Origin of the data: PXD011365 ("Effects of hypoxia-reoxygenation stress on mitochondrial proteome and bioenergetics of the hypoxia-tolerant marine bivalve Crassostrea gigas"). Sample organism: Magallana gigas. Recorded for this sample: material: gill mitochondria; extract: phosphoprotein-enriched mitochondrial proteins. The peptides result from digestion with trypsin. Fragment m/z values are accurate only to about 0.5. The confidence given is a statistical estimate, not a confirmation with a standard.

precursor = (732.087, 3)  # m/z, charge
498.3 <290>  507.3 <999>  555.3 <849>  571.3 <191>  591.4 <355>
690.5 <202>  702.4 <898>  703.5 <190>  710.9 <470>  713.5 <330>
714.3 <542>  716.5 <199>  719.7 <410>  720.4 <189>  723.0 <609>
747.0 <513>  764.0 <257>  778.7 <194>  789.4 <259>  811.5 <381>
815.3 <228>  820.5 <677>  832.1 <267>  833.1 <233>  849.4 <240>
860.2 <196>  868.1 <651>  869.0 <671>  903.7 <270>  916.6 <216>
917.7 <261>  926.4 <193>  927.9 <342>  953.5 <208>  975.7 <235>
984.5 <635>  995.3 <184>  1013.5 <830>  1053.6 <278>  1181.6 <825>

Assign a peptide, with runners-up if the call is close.
- LLLDDIKELQPTLFPSVPR (very strong, 99%)

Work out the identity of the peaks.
[(555.3, "y(5)"), (702.4, "y(6) +F"), (815.3, "y(7) +L"), (916.6, "y(8) +T"), (1013.5, "y(9) +P"), (507.3, "y(9)(2+)"), (571.3, "y(10)(2+) +Q"), (927.9, "y(16)(2+)"), (984.5, "y(17)(2+) +L"), (811.5, "b(7)"), (1053.6, "b(9) +EL"), (1181.6, "b(10) +Q"), (591.4, "b(10)(2+)"), (690.5, "b(12)(2+) +PT"), (747.0, "b(13)(2+) +L"), (820.5, "b(14)(2+) +F"), (869.0, "b(15)(2+) +P"), (975.7, "y(17)-H2O(2+)"), (903.7, "b(16)-H2O(2+)"), (953.5, "b(17)-NH3(2+) or b(17)-H2O(2+)"), (703.5, "y(6) iso1")]

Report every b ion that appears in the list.
b7, b9, b10, b12, b13, b14 and b15.

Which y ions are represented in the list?
y5, y6, y7, y8, y9, y10, y16 and y17.